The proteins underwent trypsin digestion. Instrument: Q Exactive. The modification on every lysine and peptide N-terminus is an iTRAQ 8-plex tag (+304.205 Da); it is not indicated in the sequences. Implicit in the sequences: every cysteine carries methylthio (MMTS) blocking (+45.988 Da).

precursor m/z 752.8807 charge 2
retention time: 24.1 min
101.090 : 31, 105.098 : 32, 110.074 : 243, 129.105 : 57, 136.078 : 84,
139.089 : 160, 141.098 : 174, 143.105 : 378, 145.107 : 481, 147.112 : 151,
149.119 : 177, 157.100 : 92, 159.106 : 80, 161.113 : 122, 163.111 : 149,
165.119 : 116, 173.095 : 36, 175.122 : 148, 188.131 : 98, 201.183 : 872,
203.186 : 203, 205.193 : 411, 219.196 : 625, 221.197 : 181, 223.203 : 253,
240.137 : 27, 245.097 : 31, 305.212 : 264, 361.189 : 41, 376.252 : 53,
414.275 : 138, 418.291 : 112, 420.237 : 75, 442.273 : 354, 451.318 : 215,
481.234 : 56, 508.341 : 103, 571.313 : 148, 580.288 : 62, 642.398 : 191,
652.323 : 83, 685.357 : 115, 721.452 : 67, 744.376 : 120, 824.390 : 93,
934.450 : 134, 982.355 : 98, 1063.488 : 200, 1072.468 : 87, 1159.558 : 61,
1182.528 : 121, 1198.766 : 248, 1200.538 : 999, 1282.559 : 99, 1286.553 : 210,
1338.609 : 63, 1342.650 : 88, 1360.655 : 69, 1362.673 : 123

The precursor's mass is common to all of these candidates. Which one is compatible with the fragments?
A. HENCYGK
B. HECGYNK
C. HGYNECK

The peptide is HENCYGK (A).

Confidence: probable
What each peak is: 451.318 = y1; 508.341 = y2; 934.450 = y5; 1063.488 = y6; 442.273 = b1; 571.313 = b2; 685.357 = b3; 414.275 = a1; 110.074 = imm H; 136.078 = imm Y; 305.212 = whole tag